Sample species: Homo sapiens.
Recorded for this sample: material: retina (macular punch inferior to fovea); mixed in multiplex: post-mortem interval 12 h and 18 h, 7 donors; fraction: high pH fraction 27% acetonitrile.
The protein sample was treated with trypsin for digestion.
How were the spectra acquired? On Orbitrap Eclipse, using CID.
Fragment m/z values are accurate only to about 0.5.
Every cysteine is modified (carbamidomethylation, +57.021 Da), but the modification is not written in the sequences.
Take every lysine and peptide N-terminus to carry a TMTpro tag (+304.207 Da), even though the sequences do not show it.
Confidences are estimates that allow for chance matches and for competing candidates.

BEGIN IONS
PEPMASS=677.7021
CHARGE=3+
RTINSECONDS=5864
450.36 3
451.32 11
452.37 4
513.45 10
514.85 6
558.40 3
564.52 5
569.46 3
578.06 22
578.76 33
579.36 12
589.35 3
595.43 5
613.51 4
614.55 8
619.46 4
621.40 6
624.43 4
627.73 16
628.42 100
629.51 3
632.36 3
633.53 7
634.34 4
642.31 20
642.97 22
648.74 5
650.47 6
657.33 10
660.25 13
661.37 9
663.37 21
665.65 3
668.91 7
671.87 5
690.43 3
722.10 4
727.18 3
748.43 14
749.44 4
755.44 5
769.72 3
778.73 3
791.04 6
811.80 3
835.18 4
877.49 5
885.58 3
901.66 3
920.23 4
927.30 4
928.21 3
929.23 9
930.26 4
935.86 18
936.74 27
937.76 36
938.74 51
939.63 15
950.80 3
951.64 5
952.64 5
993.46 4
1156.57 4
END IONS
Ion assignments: none
Best hit: unknown
Observed mass: 2030.084 Da